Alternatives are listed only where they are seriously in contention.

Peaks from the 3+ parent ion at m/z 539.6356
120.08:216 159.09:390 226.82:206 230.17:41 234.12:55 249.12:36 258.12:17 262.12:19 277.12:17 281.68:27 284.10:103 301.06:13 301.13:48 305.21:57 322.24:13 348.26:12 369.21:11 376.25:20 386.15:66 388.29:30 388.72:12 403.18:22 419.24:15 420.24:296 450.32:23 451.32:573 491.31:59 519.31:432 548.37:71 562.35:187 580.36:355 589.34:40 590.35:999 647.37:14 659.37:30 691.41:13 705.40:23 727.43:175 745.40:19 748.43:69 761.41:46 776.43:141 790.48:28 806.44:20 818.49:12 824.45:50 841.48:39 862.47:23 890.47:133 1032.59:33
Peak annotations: b3+ = 590.35, y1+ = 451.32, b2+ = 519.31, imm(W) = 159.09, y2+ = 580.36, b1+ = 420.24, imm(F) = 120.08, a3+ = 562.35, y3+ = 727.43, b4+ = 776.43, b5+ = 890.47, a4+ = 748.43, a2+ = 491.31, tag ion = 305.21, internal-NF-CO = 234.12, y4-NH3+ = 824.45, internal-WN = 301.13, y4+ = 841.48, internal-FE-CO = 249.12, y2-H2O++ = 281.68, a5+ = 862.47, internal-NF = 262.12, internal-AW = 258.12, internal-FE = 277.12
Top hit: (+304.21)-DVAWNFEK(+304.21), high
PTMs: a TMTpro tag on the N-terminus and a TMTpro tag on K8; Elemental formula: C63[13C]14H115N13[15N]4O20; Theoretical neutral mass: 1615.8855 Da; Precursor error: -0.4 ppm; Explained intensity: 83%; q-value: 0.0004; From protein: Glutathione peroxidase (bsaA, Q6MLR0); Position in protein: 175-182

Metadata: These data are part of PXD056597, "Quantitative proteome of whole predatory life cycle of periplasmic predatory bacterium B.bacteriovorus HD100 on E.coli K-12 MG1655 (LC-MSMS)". The sample is from Bdellovibrio bacteriovorus HD100. The sample: strain: HD100 and K-12 MG1655; material: cell pellet; genotype: wild type; medium: Ca/HEPES buffer. enzyme=trypsin. What were the spectra measured on? Orbitrap Fusion Lumos.